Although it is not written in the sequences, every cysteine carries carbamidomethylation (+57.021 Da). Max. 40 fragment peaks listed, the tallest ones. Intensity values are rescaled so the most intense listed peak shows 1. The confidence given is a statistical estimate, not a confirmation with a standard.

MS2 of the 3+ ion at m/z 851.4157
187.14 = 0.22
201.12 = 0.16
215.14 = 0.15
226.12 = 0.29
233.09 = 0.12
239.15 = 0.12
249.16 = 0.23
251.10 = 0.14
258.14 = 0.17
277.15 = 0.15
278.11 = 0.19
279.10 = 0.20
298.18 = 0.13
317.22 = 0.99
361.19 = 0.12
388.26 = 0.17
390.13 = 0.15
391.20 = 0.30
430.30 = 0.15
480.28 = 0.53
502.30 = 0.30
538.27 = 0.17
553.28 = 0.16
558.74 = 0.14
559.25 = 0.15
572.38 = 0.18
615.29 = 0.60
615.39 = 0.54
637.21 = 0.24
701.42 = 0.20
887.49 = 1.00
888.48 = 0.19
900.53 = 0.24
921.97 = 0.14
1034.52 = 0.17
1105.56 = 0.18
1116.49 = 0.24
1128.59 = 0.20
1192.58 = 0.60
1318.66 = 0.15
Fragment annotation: 887.49 is y9, 317.22 is y3, 1192.58 is y12, 637.21 is b5, 1116.49 is b10-H2O, 187.14 is int TI-CO, 279.10 is b2, 701.42 is y7, 1128.59 is y22-H2O²⁺, 1105.56 is y11, 572.38 is y6, 1034.52 is y10, 553.28 is y11²⁺, 201.12 is int SL, 430.30 is y4, 215.14 is int TI, 251.10 is a2, 298.18 is int PSL
Top hit: YDNDEPSLVTILSAM[Oxidation]GEEAAIAVK, probable, 90%
Modified residues: oxidation on M15
Formula: C110H178N26O41S
Precursor mass error: -4.3 ppm
Share of listed intensity explained: 51%
Cleavages seen: 10 of 23
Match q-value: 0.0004
Protein: Eukaryotic translation initiation factor 5A (TRIADDRAFT_27257, B3RZU6)
Position in protein: 126-149
Observed mass: 2551.225 Da
Order not shown by the fragments: Y1-D2, N3-E5, P6-L12, G16-E17, A22-K24

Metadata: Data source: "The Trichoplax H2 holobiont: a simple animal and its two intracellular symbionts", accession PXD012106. Organism(s): Trichoplax sp. H2. Sample conditions: material: whole animals. The protein sample was treated with trypsin for digestion. Spectra from Q Exactive, fragmentation method HCD.